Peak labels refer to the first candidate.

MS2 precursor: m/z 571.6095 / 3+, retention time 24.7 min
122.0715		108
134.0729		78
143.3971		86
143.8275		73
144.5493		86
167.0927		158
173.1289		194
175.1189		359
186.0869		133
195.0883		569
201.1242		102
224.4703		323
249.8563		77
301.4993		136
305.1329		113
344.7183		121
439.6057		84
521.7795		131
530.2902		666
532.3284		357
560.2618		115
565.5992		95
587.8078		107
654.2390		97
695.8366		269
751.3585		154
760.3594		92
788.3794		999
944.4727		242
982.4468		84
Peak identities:
175.1189: y1
532.3284: y4
344.7183: y5^2
530.2902: y9^2
587.8078: y10^2
695.8366: y12^2
788.3794: y14^2
195.0883: b2
654.2390: b6
521.7795: y9-NH3^2
751.3585: y13-NH3^2
305.1329: b3-H2O
167.0927: a2
565.5992: p-H2O^3
186.0869: GQ internal
Likeliest peptide: HGQSEDQGGERPLFR - 99%
Elemental formula: C71H109N25O25
Monoisotopic mass: 1711.8026 Da
Precursor error: +2.3 ppm
Intensity explained: 70%
Bonds covered: 8 of 14
Protein match: FHA domain-containing protein (OGH68_05580, A0ABY6IL14)
Residues: 59-73
Observed mass: 1711.807 Da
Residues the ladder does not order: S4-E5, Q7-E10, P12-F14

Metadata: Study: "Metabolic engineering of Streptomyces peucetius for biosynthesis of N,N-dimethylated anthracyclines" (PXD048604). The material is from Streptomyces peucetius subsp. caesius. Proteins were subjected to digestion with trypsin. Instrument: Q Exactive HF, HCD.